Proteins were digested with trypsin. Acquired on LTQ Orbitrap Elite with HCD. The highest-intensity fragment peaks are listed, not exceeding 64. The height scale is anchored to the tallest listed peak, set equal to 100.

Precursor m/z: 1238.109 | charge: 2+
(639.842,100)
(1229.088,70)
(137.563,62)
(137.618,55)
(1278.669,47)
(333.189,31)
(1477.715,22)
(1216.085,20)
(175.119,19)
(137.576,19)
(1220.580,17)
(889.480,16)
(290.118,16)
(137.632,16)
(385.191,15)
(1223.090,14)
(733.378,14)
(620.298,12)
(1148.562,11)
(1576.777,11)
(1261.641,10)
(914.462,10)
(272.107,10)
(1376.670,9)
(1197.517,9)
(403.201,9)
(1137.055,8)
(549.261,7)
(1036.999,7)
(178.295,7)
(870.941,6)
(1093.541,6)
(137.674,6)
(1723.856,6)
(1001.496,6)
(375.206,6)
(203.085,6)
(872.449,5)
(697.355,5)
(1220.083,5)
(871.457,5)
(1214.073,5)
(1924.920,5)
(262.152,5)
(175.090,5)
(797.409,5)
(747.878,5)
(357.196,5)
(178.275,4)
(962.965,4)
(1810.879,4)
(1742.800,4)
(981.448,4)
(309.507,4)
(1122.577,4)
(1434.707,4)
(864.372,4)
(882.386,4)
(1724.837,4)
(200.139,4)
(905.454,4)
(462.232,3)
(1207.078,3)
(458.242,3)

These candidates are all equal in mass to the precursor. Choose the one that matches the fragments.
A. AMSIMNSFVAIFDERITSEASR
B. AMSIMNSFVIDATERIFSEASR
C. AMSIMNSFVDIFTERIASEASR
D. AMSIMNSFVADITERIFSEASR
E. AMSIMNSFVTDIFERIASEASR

AMSIMNSFVTDIFERIASEASR, listed as E. Match counts for b and y ions: 17 for A, 17 for B, 21 for C, 17 for D and 25 for E.

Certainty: 99%
Identified fragments: 639.84 [y11++], 1229.09 [precursor-H2O++], 1278.67 [y11], 333.19 [y3], 1477.72 [y13-NH3], 175.12 [y1], 889.48 [y8], 290.12 [b3], 385.19 [b4-H2O], 733.38 [y7], 620.30 [y6], 1148.56 [y10-NH3], 1576.78 [y14-NH3], 1261.64 [y11-NH3], 914.46 [y16++], 272.11 [b3-H2O], 1376.67 [y12-NH3], 1197.52 [b11], 403.20 [b4], 1137.06 [y20++], 549.26 [y5], 1037.00 [y18++], 870.94 [y15++], 1093.54 [y19++], 1723.86 [y15-NH3], 1001.50 [y9-NH3], 375.21 [a4], 203.09 [b2], 872.45 [y8-NH3], 697.36 [y12++], 1924.92 [y17-NH3], 262.15 [y2], 175.09 [a2], 797.41 [y14++], 747.88 [y13++], 962.97 [y17-NH3++], 1810.88 [y16-NH3], 1742.80 [b15], 981.45 [b9], 864.37 [b8-H2O], 882.39 [b8], 1724.84 [b15-H2O], 905.45 [y16-H2O++], 462.23 [y4]